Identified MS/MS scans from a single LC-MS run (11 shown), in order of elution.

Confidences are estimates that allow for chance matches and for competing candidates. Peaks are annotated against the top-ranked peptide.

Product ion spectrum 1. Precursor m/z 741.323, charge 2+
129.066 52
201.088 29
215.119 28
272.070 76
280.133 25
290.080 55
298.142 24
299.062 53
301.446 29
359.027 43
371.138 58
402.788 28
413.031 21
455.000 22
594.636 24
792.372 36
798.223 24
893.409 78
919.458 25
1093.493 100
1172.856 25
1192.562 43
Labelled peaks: 792.372 is y7; 893.409 is y8; 1093.493 is y10; 1192.562 is y11; 290.080 is b2; 272.070 is b2-H2O; 371.138 is b3-H2O; 201.088 is internal AE
Interpretation: EC[+57.0215]VAETSNSEEVK
ID confidence: 0.90
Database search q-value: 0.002; Observed mass: 1480.631 Da

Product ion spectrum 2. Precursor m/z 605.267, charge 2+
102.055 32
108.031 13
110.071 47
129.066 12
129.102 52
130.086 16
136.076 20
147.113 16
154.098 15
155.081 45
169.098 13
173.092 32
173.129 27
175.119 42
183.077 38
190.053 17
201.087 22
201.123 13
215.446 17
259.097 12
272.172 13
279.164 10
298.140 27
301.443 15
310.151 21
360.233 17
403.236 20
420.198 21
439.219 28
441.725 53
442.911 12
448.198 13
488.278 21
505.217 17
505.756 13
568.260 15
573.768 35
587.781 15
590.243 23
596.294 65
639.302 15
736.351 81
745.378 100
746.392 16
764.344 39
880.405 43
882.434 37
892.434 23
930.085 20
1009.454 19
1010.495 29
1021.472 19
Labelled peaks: 147.113 is y1; 439.219 is y3; 568.260 is y4; 639.302 is y5; 736.351 is y6; 880.405 is y8; 1009.454 is y9; 201.087 is b2; 129.102 is y1-H2O; 130.086 is y1-NH3; 183.077 is b2-H2O; 102.055 is a1; 173.092 is a2; 298.140 is internal PAE; 590.243 is internal PAEYE; 136.076 is immonium Y
Interpretation: EAEGSPAEYEK
ID confidence: 0.99
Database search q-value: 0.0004; Observed mass: 1208.519 Da

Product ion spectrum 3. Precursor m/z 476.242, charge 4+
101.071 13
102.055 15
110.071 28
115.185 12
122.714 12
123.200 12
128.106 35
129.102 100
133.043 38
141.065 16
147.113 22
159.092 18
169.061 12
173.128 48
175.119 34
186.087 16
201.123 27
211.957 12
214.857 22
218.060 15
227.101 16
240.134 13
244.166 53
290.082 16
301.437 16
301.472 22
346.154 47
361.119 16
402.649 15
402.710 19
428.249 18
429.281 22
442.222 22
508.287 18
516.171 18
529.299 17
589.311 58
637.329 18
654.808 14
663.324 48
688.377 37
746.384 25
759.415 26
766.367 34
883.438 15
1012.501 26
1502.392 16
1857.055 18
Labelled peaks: 147.113 is y1; 244.166 is y2; 429.281 is y4; 589.311 is y5; 688.377 is y6; 759.415 is y7; 201.123 is b2; 129.102 is y1-H2O; 240.134 is b3-H2O; 173.128 is a2; 346.154 is internal C[+57.0215]GK; 361.119 is internal C[+57.0215]EA; 428.249 is internal GEKL; 516.171 is internal PEC[+57.0215]E; 102.055 is immonium E; 133.043 is immonium C(cam)
Interpretation: VTGEKLPEC[+57.0215]EAVC[+57.0215]GKPK
ID confidence: 0.90
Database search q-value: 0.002; Observed mass: 1900.939 Da

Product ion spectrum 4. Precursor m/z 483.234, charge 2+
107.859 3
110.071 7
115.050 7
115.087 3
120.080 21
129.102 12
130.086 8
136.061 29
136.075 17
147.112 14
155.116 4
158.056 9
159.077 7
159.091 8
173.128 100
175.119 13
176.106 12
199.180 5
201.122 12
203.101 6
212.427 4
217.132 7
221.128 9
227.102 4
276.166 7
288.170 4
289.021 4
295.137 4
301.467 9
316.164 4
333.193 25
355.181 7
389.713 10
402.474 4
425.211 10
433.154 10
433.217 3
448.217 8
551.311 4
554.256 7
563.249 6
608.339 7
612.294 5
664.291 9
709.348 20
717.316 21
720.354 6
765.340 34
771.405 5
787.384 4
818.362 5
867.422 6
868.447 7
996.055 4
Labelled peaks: 147.112 is y1; 333.193 is y2; 448.217 is y3; 563.249 is y4; 664.291 is y5; 765.340 is y6; 201.122 is b2; 129.102 is y1-H2O; 130.086 is y1-NH3; 316.164 is y2-NH3; 173.128 is a2; 433.154 is internal TTDD; 159.091 is immonium W
Interpretation: SITTDDWK
ID confidence: 0.99
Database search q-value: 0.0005; Observed mass: 964.453 Da
Probable co-eluting peptide: FTYEYSR, charge 2, m/z 483.22; its peaks: 175.119 is y1; 425.211 is y3; 554.256 is y4; 717.316 is y5; 818.362 is y6

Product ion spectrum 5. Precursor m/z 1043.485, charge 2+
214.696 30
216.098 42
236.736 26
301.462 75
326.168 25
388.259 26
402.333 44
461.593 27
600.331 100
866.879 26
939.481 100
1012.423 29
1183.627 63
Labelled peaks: 388.259 is y3; 600.331 is y5; 939.481 is y8; 1183.627 is y10; 216.098 is b2
Interpretation: SQANLDNC[+57.0215]PFPNQPDLQK
ID confidence: 0.90
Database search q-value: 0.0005; Observed mass: 2084.955 Da

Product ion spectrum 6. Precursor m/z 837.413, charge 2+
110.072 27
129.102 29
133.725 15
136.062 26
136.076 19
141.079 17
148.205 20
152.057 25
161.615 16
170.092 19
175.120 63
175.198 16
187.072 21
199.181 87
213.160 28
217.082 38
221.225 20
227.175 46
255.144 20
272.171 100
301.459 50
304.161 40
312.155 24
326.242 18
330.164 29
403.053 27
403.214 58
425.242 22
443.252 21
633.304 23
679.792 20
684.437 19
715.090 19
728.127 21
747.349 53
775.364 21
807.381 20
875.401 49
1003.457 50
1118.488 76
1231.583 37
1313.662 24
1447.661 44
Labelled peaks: 175.120 is y1; 272.171 is y2; 403.214 is y3; 633.304 is y5; 747.349 is y6; 875.401 is y7; 1003.457 is y8; 1118.488 is y9; 1231.583 is y10; 1447.661 is y12; 227.175 is b2; 443.252 is b4; 255.144 is y2-NH3; 425.242 is b4-H2O; 199.181 is a2; 217.082 is internal SE
Interpretation: LLSELDQQNTEMPR
ID confidence: 0.99
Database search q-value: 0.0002; Observed mass: 1672.811 Da

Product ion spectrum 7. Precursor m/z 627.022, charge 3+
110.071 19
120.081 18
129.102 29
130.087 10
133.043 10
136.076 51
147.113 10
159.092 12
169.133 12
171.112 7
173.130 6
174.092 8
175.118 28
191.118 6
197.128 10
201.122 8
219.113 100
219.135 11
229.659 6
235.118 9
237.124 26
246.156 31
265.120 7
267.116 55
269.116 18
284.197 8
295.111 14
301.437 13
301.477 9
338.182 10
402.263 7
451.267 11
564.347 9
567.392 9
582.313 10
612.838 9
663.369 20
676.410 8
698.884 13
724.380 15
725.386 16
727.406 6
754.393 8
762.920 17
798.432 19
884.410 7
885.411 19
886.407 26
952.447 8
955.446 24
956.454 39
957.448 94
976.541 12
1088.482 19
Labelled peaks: 175.118 is y1; 246.156 is y2; 612.838 is y12^2; 663.369 is y13^2; 698.884 is y14^2; 762.920 is y15^2; 798.432 is y16^2; 171.112 is b2; 284.197 is b3; 754.393 is y15-NH3^2
Interpretation: LGLAQATLQGAGAPLRDAR
ID confidence: 0.90
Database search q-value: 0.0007; Observed mass: 1878.044 Da

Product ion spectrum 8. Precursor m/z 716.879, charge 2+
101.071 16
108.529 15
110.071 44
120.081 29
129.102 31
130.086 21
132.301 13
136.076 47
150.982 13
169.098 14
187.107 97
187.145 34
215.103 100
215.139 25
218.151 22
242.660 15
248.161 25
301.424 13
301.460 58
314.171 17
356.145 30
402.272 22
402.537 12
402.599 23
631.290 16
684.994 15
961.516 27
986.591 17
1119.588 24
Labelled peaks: 218.151 is y2; 402.272 is y4; 961.516 is y9; 1119.588 is y11; 215.103 is b2; 314.171 is b3; 129.102 is y1-H2O; 130.086 is y1-NH3; 187.107 is a2
Interpretation: DVVSATETEVALAK
ID confidence: 0.90
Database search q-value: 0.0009; Observed mass: 1431.743 Da

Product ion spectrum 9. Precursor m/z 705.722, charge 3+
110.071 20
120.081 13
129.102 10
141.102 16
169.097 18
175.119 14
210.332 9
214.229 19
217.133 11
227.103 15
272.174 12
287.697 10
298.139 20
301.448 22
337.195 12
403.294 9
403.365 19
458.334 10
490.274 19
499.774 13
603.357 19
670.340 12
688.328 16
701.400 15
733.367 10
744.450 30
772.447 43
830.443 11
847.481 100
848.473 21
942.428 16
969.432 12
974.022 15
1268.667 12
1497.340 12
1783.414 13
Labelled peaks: 175.119 is y1; 272.174 is y2; 490.274 is y4; 603.357 is y5; 847.481 is y7; 974.022 is y18^2; 169.097 is b2; 337.195 is b7^2; 772.447 is b8; 499.774 is b10^2; 1268.667 is b13; 830.443 is y7-NH3; 141.102 is a2; 744.450 is a8; 227.103 is internal PE; 298.139 is internal PEA; 120.081 is immonium F
Interpretation: APPRPGPVPEAAQPFLFAPR
ID confidence: 0.90
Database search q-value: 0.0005; Observed mass: 2114.144 Da

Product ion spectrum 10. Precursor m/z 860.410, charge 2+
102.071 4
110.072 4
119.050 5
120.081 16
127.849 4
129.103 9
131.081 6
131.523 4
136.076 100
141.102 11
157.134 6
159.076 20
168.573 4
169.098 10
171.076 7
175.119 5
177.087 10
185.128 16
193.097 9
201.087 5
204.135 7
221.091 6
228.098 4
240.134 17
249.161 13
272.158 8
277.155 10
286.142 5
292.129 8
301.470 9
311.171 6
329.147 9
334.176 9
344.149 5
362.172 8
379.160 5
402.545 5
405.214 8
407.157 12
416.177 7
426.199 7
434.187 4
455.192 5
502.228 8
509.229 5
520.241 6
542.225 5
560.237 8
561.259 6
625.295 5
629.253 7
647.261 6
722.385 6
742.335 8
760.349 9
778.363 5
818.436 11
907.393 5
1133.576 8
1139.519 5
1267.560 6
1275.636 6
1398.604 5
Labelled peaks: 177.087 is y2; 159.076 is b2; 434.187 is b5; 778.363 is b9; 1139.519 is b12; 272.158 is y3-H2O; 228.098 is b3-H2O; 329.147 is b4-H2O; 416.177 is b5-H2O; 647.261 is b8-H2O; 760.349 is b9-H2O; 131.081 is a2; 286.142 is internal VDA; 292.129 is internal AGY; 334.176 is internal GYL; 362.172 is internal FVD; 405.214 is internal AGYL; 407.157 is internal DAGY; 120.081 is immonium F; 136.076 is immonium Y
Interpretation: SASTSGSSIFVDAGYLAS
ID confidence: 0.90
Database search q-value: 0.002; Observed mass: 1718.805 Da

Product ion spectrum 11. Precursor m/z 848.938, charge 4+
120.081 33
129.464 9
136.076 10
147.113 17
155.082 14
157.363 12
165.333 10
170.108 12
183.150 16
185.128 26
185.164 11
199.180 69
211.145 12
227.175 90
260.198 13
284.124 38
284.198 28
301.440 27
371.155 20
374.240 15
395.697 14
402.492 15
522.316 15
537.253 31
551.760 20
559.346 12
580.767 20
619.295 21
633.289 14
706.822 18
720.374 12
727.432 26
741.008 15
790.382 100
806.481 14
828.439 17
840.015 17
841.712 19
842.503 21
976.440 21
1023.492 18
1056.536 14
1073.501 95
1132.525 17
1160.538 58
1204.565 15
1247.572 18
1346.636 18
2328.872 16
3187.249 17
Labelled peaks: 147.113 is y1; 260.198 is y2; 374.240 is y3; 720.374 is y6; 1247.572 is y10; 1346.636 is y11; 828.439 is y14^2; 227.175 is b2; 199.180 is a2; 120.081 is immonium F; 136.076 is immonium Y
Interpretation: LLVPQC[+57.0215]HHLLDTYFPLVVDHFQSQMNLK
ID confidence: 0.90
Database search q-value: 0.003; Observed mass: 3391.723 Da

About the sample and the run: Organism(s): Sus scrofa domesticus. Peptides were generated by digestion with trypsin. Instrument: Q Exactive HF, HCD.